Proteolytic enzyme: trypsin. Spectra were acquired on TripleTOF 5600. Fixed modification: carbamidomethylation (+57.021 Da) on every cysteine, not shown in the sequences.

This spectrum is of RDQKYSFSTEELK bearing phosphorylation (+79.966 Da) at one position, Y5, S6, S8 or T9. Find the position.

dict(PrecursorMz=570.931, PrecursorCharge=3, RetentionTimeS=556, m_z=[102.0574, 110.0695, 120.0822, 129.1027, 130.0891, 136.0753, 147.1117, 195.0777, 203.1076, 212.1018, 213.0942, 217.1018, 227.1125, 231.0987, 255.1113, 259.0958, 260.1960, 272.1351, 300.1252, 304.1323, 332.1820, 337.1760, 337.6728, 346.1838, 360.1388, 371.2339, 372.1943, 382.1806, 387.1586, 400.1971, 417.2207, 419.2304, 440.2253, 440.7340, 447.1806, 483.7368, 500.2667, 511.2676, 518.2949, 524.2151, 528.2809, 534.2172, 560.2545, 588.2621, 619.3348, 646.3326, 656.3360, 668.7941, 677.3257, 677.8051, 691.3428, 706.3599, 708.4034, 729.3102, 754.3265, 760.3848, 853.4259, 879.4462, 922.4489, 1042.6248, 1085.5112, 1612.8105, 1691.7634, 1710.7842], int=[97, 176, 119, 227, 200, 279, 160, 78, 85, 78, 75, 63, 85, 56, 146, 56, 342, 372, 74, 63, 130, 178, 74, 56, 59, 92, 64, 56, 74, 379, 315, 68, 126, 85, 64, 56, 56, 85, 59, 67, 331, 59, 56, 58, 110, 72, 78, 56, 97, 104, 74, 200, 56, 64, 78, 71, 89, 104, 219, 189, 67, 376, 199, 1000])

The peptide is RDQKYS(ph)FSTEELK, with the modification on S6. Localization to S6 is in line with b5^2 at 346.1838 and b5 at 691.3428; localization to Y5 is not. Agreement with y6 at 706.3599 and y7 at 853.4259 is found for S6 but not for S8. Agreement with y5 at 619.3348, y6 at 706.3599 and y7 at 853.4259 is found for S6 but not for T9.

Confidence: 0.98
Identified fragments:
imm. F	120.0822
y1-H2O	129.1027
imm. Y	136.0753
y1	147.1117
internal TE	231.0987
b2-NH3	255.1113
y2	260.1960
b2	272.1351
b5-H2O^2	337.1760
b5-NH3^2	337.6728
b5^2	346.1838
internal TEE	360.1388
y3-H2O	371.2339
a3	372.1943
b3-H2O	382.1806
b3	400.1971
y4-H2O	500.2667
b4-NH3	511.2676
b4	528.2809
y5	619.3348
b5	691.3428
y6	706.3599
b6-H3PO4	760.3848
y7	853.4259
y8-H3PO4	922.4489
y9-H3PO4	1085.5112